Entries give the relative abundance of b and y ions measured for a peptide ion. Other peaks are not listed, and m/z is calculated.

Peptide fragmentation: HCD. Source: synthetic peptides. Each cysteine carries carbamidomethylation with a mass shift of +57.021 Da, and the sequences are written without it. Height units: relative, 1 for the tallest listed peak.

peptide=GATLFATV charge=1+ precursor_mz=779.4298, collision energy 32
* (129.066 0.02) <b2>
* (219.134 0.37) <y2>
* (230.114 1.00) <b3>
* (290.171 0.04) <y3>
* (343.198 0.47) <b4>
* (437.239 0.05) <y4>
* (490.266 0.22) <b5>
* (561.303 0.10) <b6>
* (662.351 0.05) <b7>

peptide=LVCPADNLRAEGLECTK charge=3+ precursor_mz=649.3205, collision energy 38
* (147.113 0.50) <y1>
* (213.160 0.46) <b2>
* (248.160 0.56) <y2>
* (373.190 0.13) <b3>
* (408.191 0.61) <y3>
* (537.234 0.21) <y4>
* (588.806 0.03) <y10++>
* (645.827 0.34) <y11++>
* (650.318 0.09) <y5>
* (703.341 0.29) <y12++>
* (707.339 0.20) <y6>
* (738.859 0.50) <y13++>
* (787.386 1.00) <y14++>
* (836.382 0.05) <y7>
* (867.401 0.43) <y15++>
* (907.419 0.14) <y8>
* (1063.520 0.08) <y9>
* (1290.647 0.03) <y11>
* (1405.674 0.04) <y12>
* (1476.711 0.07) <y13>

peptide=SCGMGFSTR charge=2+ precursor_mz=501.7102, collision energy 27
* (175.119 0.02) <y1>
* (248.070 0.26) <b2>
* (276.167 0.02) <y2>
* (305.091 0.21) <b3>
* (363.199 0.08) <y3>
* (436.132 0.02) <b4>
* (458.194 0.12) <y8++>
* (510.267 0.07) <y4>
* (567.289 0.40) <y5>
* (698.329 0.14) <y6>
* (755.350 1.00) <y7>

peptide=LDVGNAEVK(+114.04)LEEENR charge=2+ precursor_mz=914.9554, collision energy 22
* (175.119 0.07) <y1>
* (229.118 0.04) <b2>
* (289.162 0.10) <y2>
* (418.204 0.12) <y3>
* (499.251 0.12) <b5>
* (547.247 0.24) <y4>
* (570.288 0.15) <b6>
* (676.290 0.38) <y5>
* (699.331 0.21) <b7>
* (722.855 0.15) <y11++>
* (751.366 0.47) <y12++>
* (789.374 0.47) <y6>
* (798.399 0.25) <b8>
* (800.900 1.00) <y13++>
* (858.413 0.29) <y14++>
* (1031.512 0.69) <y7>
* (1040.537 0.23) <b9>
* (1130.580 0.39) <y8>
* (1153.621 0.15) <b10>
* (1259.623 0.37) <y9>
* (1282.664 0.17) <b11>
* (1330.660 0.25) <y10>
* (1444.703 0.08) <y11>
* (1501.724 0.08) <y12>